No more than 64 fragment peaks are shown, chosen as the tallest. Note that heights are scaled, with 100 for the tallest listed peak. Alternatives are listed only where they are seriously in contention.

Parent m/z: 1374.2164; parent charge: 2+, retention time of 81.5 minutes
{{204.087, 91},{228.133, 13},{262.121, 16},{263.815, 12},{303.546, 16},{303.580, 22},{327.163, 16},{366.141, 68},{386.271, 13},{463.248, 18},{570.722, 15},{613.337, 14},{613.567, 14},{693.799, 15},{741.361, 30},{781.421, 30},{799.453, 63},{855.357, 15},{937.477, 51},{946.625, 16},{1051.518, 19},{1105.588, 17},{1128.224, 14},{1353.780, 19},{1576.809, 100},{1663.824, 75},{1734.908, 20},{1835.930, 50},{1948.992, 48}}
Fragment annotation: 1576.81 = y15, 1663.82 = y16, 937.48 = y9, 1835.93 = y18, 1948.99 = y19, 741.36 = y7, 781.42 = b9-H2O, 1051.52 = y10, 463.25 = y5, 327.16 = b4-H2O, 228.13 = internal NI
What it could be:
- SVASLGGNIITASPISDLNPVFMASGTK [90%]
Mods: none
Chemical formula: C120H199N31O40S
Monoisotopic mass: 2746.4211 Da
Error: -1.0 ppm
Bonds covered: 8 of 27
Source protein: Xanthine dehydrogenase/oxidase (XDH, P80457)
Location: 344-371

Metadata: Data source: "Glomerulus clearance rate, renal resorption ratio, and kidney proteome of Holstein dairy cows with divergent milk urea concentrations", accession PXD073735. The sample under study is from Bos taurus. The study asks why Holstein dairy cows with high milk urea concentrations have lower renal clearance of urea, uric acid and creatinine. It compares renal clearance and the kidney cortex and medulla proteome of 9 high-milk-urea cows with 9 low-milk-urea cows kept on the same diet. Recorded for this sample: strain: German Holstein; material: kidney cortex and medulla; medium: total mixed ration, 15% crude protein. Protease for the digest: trypsin. Which instrument? Q Exactive HF.